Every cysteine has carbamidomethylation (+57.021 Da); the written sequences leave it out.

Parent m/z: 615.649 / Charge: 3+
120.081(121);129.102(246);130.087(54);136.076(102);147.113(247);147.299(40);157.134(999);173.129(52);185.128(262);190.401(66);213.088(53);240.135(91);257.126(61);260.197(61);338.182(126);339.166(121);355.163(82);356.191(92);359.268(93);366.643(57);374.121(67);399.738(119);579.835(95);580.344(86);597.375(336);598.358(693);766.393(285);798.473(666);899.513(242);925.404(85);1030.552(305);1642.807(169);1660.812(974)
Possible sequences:
#1 ALEDEEKMTPEQLAIK | 99%
Elemental formula: C79H133N19O29S; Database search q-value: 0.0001; Protein match: 26S proteasome non-ATPase regulatory subunit 14 (LOC118281829, A0A2H1VXS1); Taxon: Spodoptera frugiperda; Measured neutral mass: 1843.925 Da
Peak labels: y1-18 = 129.102; y1-17 = 130.087; y1 = 147.113; a2 = 157.134; b2 = 185.128; y2 = 260.197; internal-PEQ = 355.163; internal-EDE = 374.121; y7(2+) = 399.738; y10(2+) = 579.835; y13(2+) = 766.393; y7 = 798.473; y8 = 899.513; y9 = 1030.552; y14-18 = 1642.807; y14 = 1660.812

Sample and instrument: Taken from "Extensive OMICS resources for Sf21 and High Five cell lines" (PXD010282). Organisms in this study: Spodoptera frugiperda and Trichoplusia ni. Conditions of this sample: strain: High Five; material: cells; extract: tryptic peptides, high pH reversed-phase prefractionated; method: MaxQuant Andromeda peak list, HCD FTMS. The digestion used trypsin. These are deconvoluted peaks, so an ion of higher charge, the precursor included, can appear at its 1+ m/z.